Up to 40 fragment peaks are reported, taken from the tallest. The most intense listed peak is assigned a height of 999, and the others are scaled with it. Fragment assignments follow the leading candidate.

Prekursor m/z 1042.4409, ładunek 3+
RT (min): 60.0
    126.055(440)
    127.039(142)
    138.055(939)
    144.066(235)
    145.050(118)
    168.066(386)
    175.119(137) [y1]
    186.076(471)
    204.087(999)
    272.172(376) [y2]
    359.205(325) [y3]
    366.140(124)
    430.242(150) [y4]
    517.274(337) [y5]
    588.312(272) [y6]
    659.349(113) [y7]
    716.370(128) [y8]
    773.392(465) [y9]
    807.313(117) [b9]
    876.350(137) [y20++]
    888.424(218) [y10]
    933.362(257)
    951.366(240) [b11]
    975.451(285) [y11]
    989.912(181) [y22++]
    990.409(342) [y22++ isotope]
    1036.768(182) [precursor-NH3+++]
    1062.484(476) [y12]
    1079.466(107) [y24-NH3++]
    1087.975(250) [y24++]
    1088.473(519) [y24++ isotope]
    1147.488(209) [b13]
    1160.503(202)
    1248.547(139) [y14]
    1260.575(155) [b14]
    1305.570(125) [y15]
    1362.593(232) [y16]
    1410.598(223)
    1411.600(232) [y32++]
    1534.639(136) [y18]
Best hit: SESGSSNSAGSPVLNGC(cam)GDGGGESSDGGAASASPR, firm, 99%
Bonds covered: 22 of 34
From protein: Eukaryotic peptide chain release factor GTP-binding subunit (692806, Q2F6A7)
Position in protein: 65-99
Protein's organism: Bombyx mori
Measured neutral mass: 3124.301 Da

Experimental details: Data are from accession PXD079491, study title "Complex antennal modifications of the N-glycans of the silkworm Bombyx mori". Taxon: Bombyx mori. Sample details: extract: HILIC glycopeptide enrichment, trypsin in-solution digest. The peptides result from digestion with trypsin. For these measurements the instrument was Q Exactive HF and fragmentation was done by HCD.